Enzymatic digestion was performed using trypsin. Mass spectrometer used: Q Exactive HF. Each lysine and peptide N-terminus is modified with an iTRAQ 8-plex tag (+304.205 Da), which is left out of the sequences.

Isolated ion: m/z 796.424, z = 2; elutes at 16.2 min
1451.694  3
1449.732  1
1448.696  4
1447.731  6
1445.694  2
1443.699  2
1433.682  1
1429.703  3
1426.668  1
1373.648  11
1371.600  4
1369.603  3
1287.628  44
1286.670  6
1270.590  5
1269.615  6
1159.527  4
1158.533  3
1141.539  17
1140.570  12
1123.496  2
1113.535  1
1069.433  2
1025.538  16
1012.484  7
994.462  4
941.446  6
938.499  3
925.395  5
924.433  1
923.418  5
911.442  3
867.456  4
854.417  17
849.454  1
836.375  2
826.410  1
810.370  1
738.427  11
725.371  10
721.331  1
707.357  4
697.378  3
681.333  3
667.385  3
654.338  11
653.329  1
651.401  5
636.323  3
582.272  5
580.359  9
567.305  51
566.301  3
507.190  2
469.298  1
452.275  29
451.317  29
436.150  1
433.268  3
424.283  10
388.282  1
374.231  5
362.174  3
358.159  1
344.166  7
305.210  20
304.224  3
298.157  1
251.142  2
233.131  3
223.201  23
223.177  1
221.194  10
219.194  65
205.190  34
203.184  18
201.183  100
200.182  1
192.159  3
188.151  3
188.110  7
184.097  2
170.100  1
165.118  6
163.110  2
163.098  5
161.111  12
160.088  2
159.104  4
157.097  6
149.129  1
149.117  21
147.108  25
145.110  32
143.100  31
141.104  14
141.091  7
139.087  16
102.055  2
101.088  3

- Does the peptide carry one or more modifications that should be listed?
  No, there is none to report.

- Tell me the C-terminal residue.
  Lysine, K.

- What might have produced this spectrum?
  #1 FDSAESAEK, probability 99%

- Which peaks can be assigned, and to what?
  102.055	immonium E
305.210	tag ion
424.283	a1
451.317	y1
452.275	b1
567.305	b2
580.359	y2
636.323	b3-H2O
651.401	y3
654.338	b3
697.378	a4
707.357	b4-H2O
725.371	b4
738.427	y4
849.454	y5-H2O
854.417	b5
938.499	y6
941.446	b6
994.462	b7-H2O
1012.484	b7
1025.538	y7
1113.535	a8
1140.570	y8
1141.539	b8

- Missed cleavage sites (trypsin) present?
  It has none.